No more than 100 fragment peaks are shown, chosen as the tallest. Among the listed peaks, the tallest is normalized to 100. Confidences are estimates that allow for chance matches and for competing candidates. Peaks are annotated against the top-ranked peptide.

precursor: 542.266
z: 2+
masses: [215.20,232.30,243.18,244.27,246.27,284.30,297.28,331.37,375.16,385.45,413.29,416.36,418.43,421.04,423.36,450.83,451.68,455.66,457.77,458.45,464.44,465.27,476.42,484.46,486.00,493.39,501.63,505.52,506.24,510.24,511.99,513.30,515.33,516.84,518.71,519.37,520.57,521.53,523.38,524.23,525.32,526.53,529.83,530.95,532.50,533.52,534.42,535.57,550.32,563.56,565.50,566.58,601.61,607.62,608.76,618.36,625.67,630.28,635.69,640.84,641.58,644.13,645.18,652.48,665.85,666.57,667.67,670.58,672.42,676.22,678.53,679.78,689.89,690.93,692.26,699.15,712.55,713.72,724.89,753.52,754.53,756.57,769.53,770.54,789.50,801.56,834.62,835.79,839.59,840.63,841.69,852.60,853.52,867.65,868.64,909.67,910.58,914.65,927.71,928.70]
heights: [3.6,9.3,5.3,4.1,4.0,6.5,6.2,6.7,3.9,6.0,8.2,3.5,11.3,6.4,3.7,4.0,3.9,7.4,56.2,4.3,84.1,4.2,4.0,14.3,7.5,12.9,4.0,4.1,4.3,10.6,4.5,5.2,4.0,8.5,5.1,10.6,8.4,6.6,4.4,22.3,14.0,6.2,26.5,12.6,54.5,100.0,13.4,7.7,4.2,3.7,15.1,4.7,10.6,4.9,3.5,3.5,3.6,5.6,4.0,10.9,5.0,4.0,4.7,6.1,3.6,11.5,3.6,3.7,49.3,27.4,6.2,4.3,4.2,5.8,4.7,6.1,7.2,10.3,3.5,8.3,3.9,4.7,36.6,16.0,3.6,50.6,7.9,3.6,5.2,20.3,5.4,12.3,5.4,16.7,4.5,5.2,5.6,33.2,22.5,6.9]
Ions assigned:
y2	232.30
b4-H2O	297.28
y3	331.37
y4	418.43
y9(2+)	464.44
b6	519.37
precursor-H2O(2+)	533.52
y5	565.50
y5+i	566.58
b7	666.57
b7+i	667.67
y6	712.55
b8	753.52
b8+i	754.53
y7	769.53
y7+i	770.54
b9-H2O	834.62
b9-H2O+i	835.79
y8	840.63
y8+i	841.69
b9	852.60
b9+i	853.52
y9-NH3	910.58
y9	927.71
y9+i	928.70
Candidate sequences:
  GVSAGM(+15.99)FSVGR (confident)
Modified residues: oxidation on M6
Elemental formula: C45H74N14O15S
Matched intensity: 37%
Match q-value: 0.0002
Neutral mass: 1082.517 Da

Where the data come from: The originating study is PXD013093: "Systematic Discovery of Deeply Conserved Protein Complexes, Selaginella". The sample was taken from Selaginella moellendorffii. Sample conditions: run type: fraction series; material: green tissue; extract: native protein extract, size exclusion chromatography; fraction: SEC fraction 12. The enzyme used for digestion was trypsin. Instrument | Orbitrap Fusion Lumos. Low-resolution MS/MS; allow 0.5 m/z on fragment masses.